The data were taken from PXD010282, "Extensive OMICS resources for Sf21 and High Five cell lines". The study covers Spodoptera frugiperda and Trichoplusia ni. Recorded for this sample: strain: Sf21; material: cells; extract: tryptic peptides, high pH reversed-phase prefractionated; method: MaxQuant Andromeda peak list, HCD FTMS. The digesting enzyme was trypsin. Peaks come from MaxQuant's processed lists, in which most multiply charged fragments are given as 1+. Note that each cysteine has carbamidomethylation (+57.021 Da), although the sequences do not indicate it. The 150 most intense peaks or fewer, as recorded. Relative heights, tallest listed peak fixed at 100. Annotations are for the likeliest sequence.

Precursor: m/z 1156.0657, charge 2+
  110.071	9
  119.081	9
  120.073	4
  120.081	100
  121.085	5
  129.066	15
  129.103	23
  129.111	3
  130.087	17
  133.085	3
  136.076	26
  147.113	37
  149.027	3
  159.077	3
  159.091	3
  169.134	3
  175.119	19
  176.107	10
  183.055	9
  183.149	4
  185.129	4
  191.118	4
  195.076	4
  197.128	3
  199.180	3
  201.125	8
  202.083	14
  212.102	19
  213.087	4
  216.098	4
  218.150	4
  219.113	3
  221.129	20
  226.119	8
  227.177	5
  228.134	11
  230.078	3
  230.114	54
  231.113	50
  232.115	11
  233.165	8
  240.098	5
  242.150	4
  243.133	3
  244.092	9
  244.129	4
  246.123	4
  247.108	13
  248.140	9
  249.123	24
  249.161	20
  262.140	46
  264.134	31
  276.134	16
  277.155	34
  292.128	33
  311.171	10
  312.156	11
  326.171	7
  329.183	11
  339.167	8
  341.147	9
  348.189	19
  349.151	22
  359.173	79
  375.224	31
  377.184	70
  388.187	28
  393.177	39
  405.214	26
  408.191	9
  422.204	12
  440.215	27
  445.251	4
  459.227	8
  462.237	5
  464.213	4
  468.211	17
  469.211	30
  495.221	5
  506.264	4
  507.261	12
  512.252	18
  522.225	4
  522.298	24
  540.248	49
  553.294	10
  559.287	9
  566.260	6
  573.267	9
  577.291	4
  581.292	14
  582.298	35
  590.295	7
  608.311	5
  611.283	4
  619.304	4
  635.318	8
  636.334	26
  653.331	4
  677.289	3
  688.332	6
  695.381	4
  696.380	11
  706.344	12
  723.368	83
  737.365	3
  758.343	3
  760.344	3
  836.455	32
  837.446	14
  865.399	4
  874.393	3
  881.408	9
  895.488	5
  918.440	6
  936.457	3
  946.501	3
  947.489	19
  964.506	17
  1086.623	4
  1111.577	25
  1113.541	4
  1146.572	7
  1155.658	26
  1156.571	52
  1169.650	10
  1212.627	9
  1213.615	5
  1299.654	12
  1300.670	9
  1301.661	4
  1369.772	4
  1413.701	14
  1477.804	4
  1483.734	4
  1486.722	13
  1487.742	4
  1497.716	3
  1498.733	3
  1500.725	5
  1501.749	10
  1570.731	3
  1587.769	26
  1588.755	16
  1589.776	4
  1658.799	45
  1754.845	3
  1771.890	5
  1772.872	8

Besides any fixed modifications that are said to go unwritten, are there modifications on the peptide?
No, there is none to report.

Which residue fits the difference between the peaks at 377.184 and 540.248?
The spacing comes out at 163.064. That corresponds to tyrosine (Y), residue mass 163.063.

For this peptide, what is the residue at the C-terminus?
Lysine, i.e. K.

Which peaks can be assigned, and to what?
147.113 y1
262.140 y2
375.224 y3
522.298 y4
636.334 y5
723.368 y6
836.455 y7
964.506 y8
1111.577 y9
1212.627 y10
1299.654 y11
1413.701 y12
1500.725 y13
1587.769 y14
1658.799 y15
1771.890 y16
249.123 b2
377.184 b3
540.248 b4
653.331 b5
129.103 y1-H2O
130.087 y1-NH3
244.129 y2-H2O
619.304 y5-NH3
946.501 y8-H2O
947.489 y8-NH3
1754.845 y16-NH3
231.113 b2-H2O
359.173 b3-H2O
635.318 b5-H2O
881.408 b8-NH3
221.129 a2
512.252 a4
159.077 internal-AS
185.129 internal-LA
201.125 internal-LS
202.083 internal-SN
212.102 internal-TQ-H2O
230.114 internal-TQ
242.150 internal-QL
248.140 internal-FQ-CO
249.161 internal-YL-CO
264.134 internal-QY-CO
276.134 internal-FQ
277.155 internal-YL
292.128 internal-QY
311.171 internal-QLS-H2O
329.183 internal-QLS
348.189 internal-YLA
349.151 internal-SNF
393.177 internal-TQY
405.214 internal-QYL
462.237 internal-LSNF
464.213 internal-STFQ
506.264 internal-TQYL
120.081 F immonium
136.076 Y immonium
121.085 F immonium 13C
232.115 b2-H2O 13C

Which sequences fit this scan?
1. FTQYLASSNSTFQLSNFLDK - 99%

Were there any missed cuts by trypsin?
Missed sites: 0.

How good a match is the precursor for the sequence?
Calculated m/z: 1156.0657; error: 0.0 ppm.